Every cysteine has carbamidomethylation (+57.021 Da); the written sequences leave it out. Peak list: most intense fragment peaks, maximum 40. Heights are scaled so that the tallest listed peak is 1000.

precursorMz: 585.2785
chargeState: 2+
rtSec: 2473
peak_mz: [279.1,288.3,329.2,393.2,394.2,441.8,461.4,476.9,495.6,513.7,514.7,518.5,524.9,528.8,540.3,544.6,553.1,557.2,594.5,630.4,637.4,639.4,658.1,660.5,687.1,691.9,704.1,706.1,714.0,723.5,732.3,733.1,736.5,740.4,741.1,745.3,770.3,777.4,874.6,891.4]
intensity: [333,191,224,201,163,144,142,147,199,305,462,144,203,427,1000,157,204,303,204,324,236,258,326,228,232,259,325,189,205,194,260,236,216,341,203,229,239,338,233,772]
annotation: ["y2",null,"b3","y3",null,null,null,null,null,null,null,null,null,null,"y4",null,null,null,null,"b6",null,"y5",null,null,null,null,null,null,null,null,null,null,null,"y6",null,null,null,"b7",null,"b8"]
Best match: LQSTTVM(+15.99)NPY [very high]
Molecular formula: C50H80N12O18S | Calculated monoisotopic mass: 1168.5434 Da | Bond coverage: 6 of 9 | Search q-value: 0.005 | Residues the ladder does not order: L1-S3, P9-Y10

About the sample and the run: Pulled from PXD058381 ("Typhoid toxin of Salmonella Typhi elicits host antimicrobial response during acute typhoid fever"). The sample under study is from Homo sapiens. Recorded for this sample: material: blood plasma, immunodepleted of 14 abundant proteins. The protease here was trypsin. Recorded with CID fragmentation (instrument: LTQ Orbitrap Elite). Fragment masses are of low resolution, good to about 0.5 m/z.